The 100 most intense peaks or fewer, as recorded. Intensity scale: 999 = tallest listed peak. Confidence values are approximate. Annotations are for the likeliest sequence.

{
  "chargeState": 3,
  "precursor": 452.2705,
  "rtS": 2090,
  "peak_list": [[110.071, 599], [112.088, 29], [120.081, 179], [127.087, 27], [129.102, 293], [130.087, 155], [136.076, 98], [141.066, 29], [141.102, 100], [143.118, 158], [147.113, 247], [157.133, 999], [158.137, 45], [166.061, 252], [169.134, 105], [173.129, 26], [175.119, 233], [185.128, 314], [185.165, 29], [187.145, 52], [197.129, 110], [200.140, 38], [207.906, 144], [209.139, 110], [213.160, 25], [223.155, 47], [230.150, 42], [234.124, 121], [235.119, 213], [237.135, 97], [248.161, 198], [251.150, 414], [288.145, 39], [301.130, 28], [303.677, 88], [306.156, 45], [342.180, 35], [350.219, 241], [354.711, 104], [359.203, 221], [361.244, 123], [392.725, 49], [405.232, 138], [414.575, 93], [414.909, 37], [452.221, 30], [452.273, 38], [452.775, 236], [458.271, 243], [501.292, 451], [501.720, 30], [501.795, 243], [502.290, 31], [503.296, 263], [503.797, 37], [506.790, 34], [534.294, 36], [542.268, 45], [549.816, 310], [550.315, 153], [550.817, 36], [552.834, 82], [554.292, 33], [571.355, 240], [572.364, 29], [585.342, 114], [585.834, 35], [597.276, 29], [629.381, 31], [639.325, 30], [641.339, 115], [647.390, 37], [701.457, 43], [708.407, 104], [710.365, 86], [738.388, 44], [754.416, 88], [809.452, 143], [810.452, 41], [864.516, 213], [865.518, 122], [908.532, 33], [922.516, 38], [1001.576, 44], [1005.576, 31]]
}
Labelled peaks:
* 110.07 = imm(H)
* 112.09 = imm(R-17)
* 175.12 = y1
* 223.16 = a2
* 251.15 = b2
* 342.18 = y3-17
* 350.22 = b3
* 354.71 = y6^2
* 359.20 = y3
* 392.73 = b7^2
* 405.23 = y7^2
* 414.58 = y11^3
* 414.91 = y11^3 13C
* 452.27 = precursor^3
* 458.27 = y4
* 503.30 = y9^2
* 503.80 = y9^2 13C
* 552.83 = y10^2
* 571.36 = y5
* 572.36 = y5 13C
* 629.38 = b6-18
* 647.39 = b6
* 708.41 = y6
* 809.45 = y7
* 810.45 = y7 13C
* 908.53 = y8
* 1005.58 = y9
Putative peptide: LHVPVTHLVP(ox)AR (0.75)
Measured neutral mass: 1353.790 Da

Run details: The sample was obtained from Burkholderia sp. H5.7(2011). Conditions of this sample: strain: SRS-46; genome: SAMN08567954; material: cells; treatment: uranyl nitrate; dose: 1000 µM uranium; time: 1 day; medium: 4 M medium with 0.04% yeast extract. The proteins were cleaved with trypsin. Acquired on Q Exactive.